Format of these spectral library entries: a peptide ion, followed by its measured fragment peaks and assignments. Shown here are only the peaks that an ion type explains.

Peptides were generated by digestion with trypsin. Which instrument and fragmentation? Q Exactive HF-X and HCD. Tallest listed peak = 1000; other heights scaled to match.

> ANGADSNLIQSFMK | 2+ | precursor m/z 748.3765
(101.07,61) [Q immonium];
(120.08,1000) [F immonium];
(129.07,37) [int. GA];
(129.10,172) [y1-H2O];
(130.09,83) [y1-NH3];
(147.11,202) [y1];
(169.06,101) [b2-NH3];
(172.07,35) [int. NG];
(186.09,210) [b2];
(198.09,81) [int. QS-H2O];
(199.18,80) [int. LI-CO];
(200.14,27) [int. NL-CO];
(216.10,65) [int. QS];
(225.10,72) [b3-H2O];
(226.08,59) [b3-NH3];
(227.18,27) [int. LI];
(228.14,38) [int. NL];
(235.11,34) [int. SF];
(242.15,183) [int. IQ];
(243.11,292) [b3];
(278.16,180) [y2];
(286.15,47) [a4];
(296.14,59) [b4-H2O];
(297.12,65) [b4-NH3];
(314.15,37) [b4];
(315.17,38) [int. SNL];
(317.11,27) [int. DSN];
(341.22,45) [int. NLI];
(363.17,42) [int. QSF];
(412.15,29) [b5-NH3];
(425.23,96) [y3];
(430.20,36) [int. DSNL];
(512.26,237) [y4];
(622.31,39) [y5-H2O];
(623.30,84) [y5-NH3];
(640.32,238) [y5];
(726.31,31) [b8-NH3];
(739.37,46) [precursor-H2O++];
(753.41,241) [y6];
(866.49,106) [y7];
(980.53,109) [y8];
(1067.57,141) [y9];
(1182.60,178) [y10];
(1253.64,38) [y11];
(1310.66,83) [y12]
Match confidence: 99%

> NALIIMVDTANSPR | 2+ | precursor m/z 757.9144
(158.09,115) [a2];
(175.12,34) [y1];
(185.13,13) [int. AL];
(186.09,257) [b2];
(199.18,65) [int. LI-CO];
(217.14,17) [int. IM-CO];
(227.18,79) [int. LI];
(245.13,18) [int. IM];
(255.15,20) [y2-NH3];
(271.18,198) [a3];
(272.18,74) [y2];
(281.16,46) [b3-H2O];
(282.15,52) [b3-NH3];
(298.22,23) [int. ALI];
(299.18,1000) [b3];
(340.26,20) [int. LII];
(359.21,40) [y3];
(384.27,29) [a4];
(395.24,32) [b4-NH3];
(412.26,351) [b4];
(456.22,10) [y4-NH3];
(473.25,50) [y4];
(497.35,10) [a5];
(508.32,16) [b5-NH3];
(525.35,80) [b5];
(526.28,18) [y5-H2O];
(544.29,51) [y5];
(639.36,13) [b6-NH3];
(645.34,225) [y6];
(656.38,18) [b6];
(743.35,12) [y7-NH3];
(760.37,234) [y7];
(841.43,14) [y8-H2O];
(859.44,291) [y8];
(971.53,23) [b9];
(990.48,482) [y9];
(1103.56,653) [y10];
(1199.62,23) [y11-NH3];
(1216.65,263) [y11];
(1329.73,36) [y12]
Match confidence: 99%

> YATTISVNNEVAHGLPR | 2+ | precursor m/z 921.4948
(136.08,142) [Y immonium];
(175.12,60) [y1];
(185.09,50) [int. TT-H2O];
(187.15,24) [int. TI-CO];
(201.13,25) [int. IS];
(203.11,28) [int. TT];
(207.12,97) [a2];
(215.14,25) [int. TI];
(235.11,213) [b2];
(272.18,343) [y2];
(318.15,94) [b3-H2O];
(336.16,119) [b3];
(385.26,45) [y3];
(387.23,36) [int. ATTI];
(419.20,400) [b4-H2O];
(431.24,29) [y8-NH3++];
(437.21,116) [b4];
(442.28,345) [y4];
(522.30,102) [a5];
(532.28,151) [b5-H2O];
(550.29,54) [b5];
(553.80,26) [y10++];
(579.34,254) [y5];
(603.33,34) [y11++];
(619.32,60) [b6-H2O];
(637.33,43) [b6];
(646.85,149) [y12++];
(650.38,258) [y6];
(703.39,81) [y13++];
(718.39,39) [b7-H2O];
(749.46,161) [y7];
(753.91,121) [y14++];
(795.44,35) [y15-H2O++];
(795.93,66) [y15-NH3++];
(804.44,209) [y15++];
(839.96,32) [y16++];
(878.49,104) [y8];
(912.48,124) [precursor-H2O++];
(912.98,189) [precursor-NH3++];
(992.54,175) [y9];
(1089.55,63) [y10-NH3];
(1093.53,30) [b10];
(1106.58,587) [y10];
(1205.65,260) [y11];
(1274.69,28) [y12-H2O];
(1275.66,77) [y12-NH3];
(1292.69,1000) [y12];
(1400.71,57) [b13];
(1405.77,168) [y13];
(1506.83,76) [y14];
(1570.80,73) [b15];
(1607.87,33) [y15]
Match confidence: 99%

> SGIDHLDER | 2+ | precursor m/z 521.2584
(102.06,76) [E immonium];
(110.07,219) [H immonium];
(145.06,62) [b2];
(175.12,244) [y1];
(230.15,188) [a3];
(240.14,170) [b3-H2O];
(258.15,349) [b3];
(304.17,1000) [y2];
(335.17,204) [y5++];
(366.18,98) [int. IDH];
(383.68,56) [y6-H2O++];
(392.69,207) [y6++];
(419.19,114) [y3];
(449.23,105) [y7++];
(477.74,124) [y8++];
(482.24,91) [a5];
(510.24,110) [b5];
(512.25,126) [precursor-H2O++];
(532.28,240) [y4];
(669.34,304) [y5];
(738.35,293) [b7];
(784.37,346) [y6]
Match confidence: 99%

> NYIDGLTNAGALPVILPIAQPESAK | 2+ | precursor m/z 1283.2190
(250.12,102) [a2];
(278.12,156) [b2];
(305.19,57) [y3];
(310.22,47) [int. LPV];
(313.19,29) [int. IAQ];
(391.20,120) [b3];
(410.25,59) [int. PIAQ];
(423.30,46) [int. LPVI];
(506.23,36) [b4];
(513.28,37) [y5-H2O];
(531.28,597) [y5];
(545.24,27) [b5-H2O];
(546.22,46) [b5-NH3];
(563.25,108) [b5];
(641.33,40) [y6-H2O];
(642.32,113) [y6-NH3];
(648.35,62) [a6];
(658.33,25) [b6-H2O];
(676.34,89) [b6];
(730.38,185) [y7];
(759.38,43) [b7-H2O];
(760.37,54) [b7-NH3];
(777.39,72) [b7];
(873.43,32) [b8-H2O];
(874.41,33) [b8-NH3];
(891.43,35) [b8];
(940.52,828) [y9];
(944.46,39) [b9-H2O];
(945.44,107) [b9-NH3];
(962.47,186) [b9];
(1002.47,58) [b10-NH3];
(1019.49,31) [b10];
(1053.61,316) [y10];
(1072.52,61) [b11-H2O];
(1073.50,147) [b11-NH3];
(1090.53,147) [b11];
(1166.69,139) [y11];
(1185.60,64) [b12-H2O];
(1186.60,121) [b12-NH3];
(1203.61,132) [b12];
(1362.82,1000) [y13];
(1475.91,191) [y14];
(1546.94,50) [y15];
(1603.97,191) [y16];
(1675.00,61) [y17];
(1789.05,47) [y18];
(1890.11,41) [y19]
Match confidence: 99%

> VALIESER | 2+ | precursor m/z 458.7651
(102.06,16) [E immonium];
(112.09,12) [R-NH3 immonium];
(143.12,677) [a2];
(157.11,11) [y1-H2O];
(157.14,104) [int. AL-CO];
(158.09,72) [y1-NH3];
(171.12,814) [b2];
(175.12,209) [y1];
(185.13,63) [int. AL];
(199.07,23) [int. ES-H2O];
(199.18,400) [int. LI-CO];
(215.14,26) [int. IE-CO];
(217.08,29) [int. ES];
(225.13,24) [int. IE-H2O];
(227.18,116) [int. LI];
(243.14,47) [int. IE];
(284.20,274) [b3];
(287.14,15) [y2-NH3];
(304.17,24) [y2];
(317.17,27) [y5++];
(356.22,19) [int. LIE];
(373.71,36) [y6++];
(374.17,43) [y3-NH3];
(391.20,248) [y3];
(427.26,21) [int. ALIE];
(450.25,35) [precursor-NH3++];
(502.23,79) [y4-H2O];
(520.24,1000) [y4];
(633.33,958) [y5];
(728.40,11) [y6-H2O];
(729.39,17) [y6-NH3];
(746.41,960) [y6];
(817.45,517) [y7]
Match confidence: 99%